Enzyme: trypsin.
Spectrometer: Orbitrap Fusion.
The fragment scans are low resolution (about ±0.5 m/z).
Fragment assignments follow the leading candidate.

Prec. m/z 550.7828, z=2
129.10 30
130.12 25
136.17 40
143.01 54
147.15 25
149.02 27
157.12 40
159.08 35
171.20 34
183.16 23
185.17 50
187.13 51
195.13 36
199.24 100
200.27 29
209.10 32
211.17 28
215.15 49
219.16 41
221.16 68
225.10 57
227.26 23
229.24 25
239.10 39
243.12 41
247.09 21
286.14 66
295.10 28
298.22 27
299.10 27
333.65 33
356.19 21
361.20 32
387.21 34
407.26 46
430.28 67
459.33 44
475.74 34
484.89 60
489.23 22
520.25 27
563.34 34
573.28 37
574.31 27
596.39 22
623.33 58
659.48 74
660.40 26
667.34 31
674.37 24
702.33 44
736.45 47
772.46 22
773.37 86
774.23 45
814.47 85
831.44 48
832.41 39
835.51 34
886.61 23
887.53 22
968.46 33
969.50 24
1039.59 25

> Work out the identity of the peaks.
y3 +GER = 361.20 | y5 +SD = 563.34 | y7 +PI = 773.37 | y7++ = 387.21 | y8 +L = 886.61 | b2 +VD = 215.15 | y1-H2O = 157.12 | b4-H2O = 407.26 | b5-H2O = 520.25 | a2 = 187.13 | y7 isotope = 774.23

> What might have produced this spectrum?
{"VDLPISDGER": "secure"}